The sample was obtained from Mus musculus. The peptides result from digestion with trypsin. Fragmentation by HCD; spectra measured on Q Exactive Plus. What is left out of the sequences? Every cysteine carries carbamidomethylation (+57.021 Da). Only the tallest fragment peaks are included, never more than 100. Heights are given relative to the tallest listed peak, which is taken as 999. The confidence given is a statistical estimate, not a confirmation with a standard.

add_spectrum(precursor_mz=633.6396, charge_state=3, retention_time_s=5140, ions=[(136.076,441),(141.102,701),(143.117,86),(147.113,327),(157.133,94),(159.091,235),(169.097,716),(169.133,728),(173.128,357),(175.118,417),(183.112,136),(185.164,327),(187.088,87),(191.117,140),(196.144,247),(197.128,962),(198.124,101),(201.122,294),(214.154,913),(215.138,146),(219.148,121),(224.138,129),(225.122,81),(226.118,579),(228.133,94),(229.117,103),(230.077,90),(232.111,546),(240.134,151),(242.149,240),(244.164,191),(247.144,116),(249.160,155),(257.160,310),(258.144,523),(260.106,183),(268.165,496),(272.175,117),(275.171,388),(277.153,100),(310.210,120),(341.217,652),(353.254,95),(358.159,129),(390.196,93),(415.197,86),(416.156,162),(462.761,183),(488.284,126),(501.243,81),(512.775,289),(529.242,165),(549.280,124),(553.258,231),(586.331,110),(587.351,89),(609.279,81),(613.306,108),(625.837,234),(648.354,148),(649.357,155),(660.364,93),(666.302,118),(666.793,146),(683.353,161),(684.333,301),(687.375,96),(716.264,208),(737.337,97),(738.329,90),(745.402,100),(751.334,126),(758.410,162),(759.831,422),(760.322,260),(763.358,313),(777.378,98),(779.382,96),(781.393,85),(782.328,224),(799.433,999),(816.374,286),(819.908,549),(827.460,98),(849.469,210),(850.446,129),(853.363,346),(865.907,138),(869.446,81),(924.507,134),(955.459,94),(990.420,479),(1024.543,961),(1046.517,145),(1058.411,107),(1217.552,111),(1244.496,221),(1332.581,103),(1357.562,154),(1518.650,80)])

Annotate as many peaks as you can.
y1	147.113
y2	275.171
y3	390.196
y4	553.258
y6	782.328
y7	853.363
y8	990.420
y10	1217.552
y10(2+)	609.279
y11	1332.581
y11(2+)	666.793
y12	1518.650
y12(2+)	759.831
y13(2+)	816.374
y14(2+)	865.907
b2	169.097
b3	268.165
y2-H2O	257.160
y2-NH3	258.144
y3-NH3(2+)	187.088
a2	141.102
int(PVI)	310.210
int(IWD)	415.197
int(WDN)	416.156
int(IWDN)	529.242
imm Y	136.076
imm W	159.091

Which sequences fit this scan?
APVIWDNIHANDYDQK - 99%

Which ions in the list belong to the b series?
b2 and b3.

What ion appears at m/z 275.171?
Identity of m/z 275.171: y2 - the last 2 residues (QK), charge 1+.

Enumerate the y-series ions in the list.
y1, y2, y3, y4, y6, y7, y8, y10, y11, y12, y13 and y14.

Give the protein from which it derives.
Protein O-GlcNAcase (Oga, Q9EQQ9), residues 274 to 289.